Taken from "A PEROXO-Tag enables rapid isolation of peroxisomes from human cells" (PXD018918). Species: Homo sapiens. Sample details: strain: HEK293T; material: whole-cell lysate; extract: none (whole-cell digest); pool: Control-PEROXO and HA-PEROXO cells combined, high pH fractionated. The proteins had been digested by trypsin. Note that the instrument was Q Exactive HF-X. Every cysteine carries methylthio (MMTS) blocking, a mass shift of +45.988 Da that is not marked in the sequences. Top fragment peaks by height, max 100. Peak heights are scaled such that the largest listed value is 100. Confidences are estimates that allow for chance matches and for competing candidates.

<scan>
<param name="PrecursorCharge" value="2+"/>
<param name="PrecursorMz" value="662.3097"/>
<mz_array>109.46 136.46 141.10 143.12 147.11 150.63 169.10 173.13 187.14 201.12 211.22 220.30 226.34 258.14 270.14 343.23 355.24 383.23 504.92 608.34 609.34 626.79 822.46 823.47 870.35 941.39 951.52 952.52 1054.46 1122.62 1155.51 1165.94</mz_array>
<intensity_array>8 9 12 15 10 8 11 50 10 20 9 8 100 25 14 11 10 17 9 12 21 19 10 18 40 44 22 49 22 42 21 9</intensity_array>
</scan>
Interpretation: APTLASLENCMK
Confidence: confident
Next best: none
Calculated mass: 1322.6033 Da; Explained intensity: 32%; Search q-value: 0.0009; Neutral mass: 1322.605 Da; Order taken from the database: S6-M11
Peaks accounted for: y1 147.11, y7 870.35, y8 941.39, y9 1054.46, y10 1155.51, y11²⁺ 626.79, b2 169.10, b3 270.14, b4 383.23, a2 141.10, a4 355.24